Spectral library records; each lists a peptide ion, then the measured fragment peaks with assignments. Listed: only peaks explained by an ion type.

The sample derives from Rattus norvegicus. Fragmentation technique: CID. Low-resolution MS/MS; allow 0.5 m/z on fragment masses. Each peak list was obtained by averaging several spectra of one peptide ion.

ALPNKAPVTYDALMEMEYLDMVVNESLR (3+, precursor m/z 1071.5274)
mz = 175.1 intensity = 1346 ion = y1
mz = 185.2 intensity = 666 ion = b2
mz = 288.3 intensity = 896 ion = y2
mz = 298.2 intensity = 894 ion = b6^2+
mz = 358.2 intensity = 779 ion = y3-NH3
mz = 375.3 intensity = 3086 ion = y3
mz = 376.2 intensity = 592 ion = y3 isotope
mz = 504.3 intensity = 2076 ion = y4
mz = 524.3 intensity = 917 ion = b5
mz = 578.4 intensity = 929 ion = b6-NH3
mz = 585.9 intensity = 1896 ion = b11^2+
mz = 595.4 intensity = 2286 ion = b6
mz = 601.3 intensity = 1621 ion = y5-NH3
mz = 618.4 intensity = 5308 ion = y5
mz = 621.4 intensity = 2781 ion = b12^2+
mz = 717.5 intensity = 7705 ion = y6
mz = 816.5 intensity = 5522 ion = y7
mz = 947.6 intensity = 7847 ion = y8
mz = 986.6 intensity = 2157 ion = y16^2+
mz = 1045.6 intensity = 1075 ion = y9-NH3
mz = 1062.6 intensity = 10000 ion = y9
mz = 1170.7 intensity = 2397 ion = b11
mz = 1175.7 intensity = 5845 ion = y10
mz = 1338.8 intensity = 5571 ion = y11
Match probability: 99%